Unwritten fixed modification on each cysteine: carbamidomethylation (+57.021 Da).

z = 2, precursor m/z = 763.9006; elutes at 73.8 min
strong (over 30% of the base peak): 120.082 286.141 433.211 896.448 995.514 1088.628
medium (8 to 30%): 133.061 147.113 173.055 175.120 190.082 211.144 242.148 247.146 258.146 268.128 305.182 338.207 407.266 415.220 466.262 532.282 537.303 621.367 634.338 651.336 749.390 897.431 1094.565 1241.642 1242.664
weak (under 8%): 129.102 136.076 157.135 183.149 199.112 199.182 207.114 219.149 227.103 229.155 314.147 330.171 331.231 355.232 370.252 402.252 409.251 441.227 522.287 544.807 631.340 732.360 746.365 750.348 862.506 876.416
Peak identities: 147.113 (y1 +K); 305.182 (y3 +SA); 634.338 (y6 +SIE); 896.448 (y8 +FD); 995.514 (y9 +V); 1094.565 (y10 +V); 1241.642 (y11 +F); 173.055 (b2 +[Formyl]-GS); 286.141 (b3 +I); 433.211 (b4 +F); 532.282 (b5 +V); 631.340 (b6 +V); 129.102 (y1-H2O); 268.128 (b3-H2O); 258.146 (a3); 219.149 (int FV-CO); 247.146 (int FV); 120.082 (immonium F)
Putative peptide: [Formyl]-GSIFVVFDSIESAK (high)
Modified residues: formylation on the N-terminus
Calculated mass: 1525.7664 Da
Precursor mass error: +13.2 ppm
Intensity explained: 57%
Backbone bonds with an ion: 8 of 13

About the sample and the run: This one is from Homo sapiens. Sample conditions: material: kidney biopsy, formalin-fixed paraffin-embedded; clinical group: focal segmental glomerulosclerosis (children). The proteins underwent trypsin digestion. Instrument and fragmentation method: Q Exactive HF, HCD.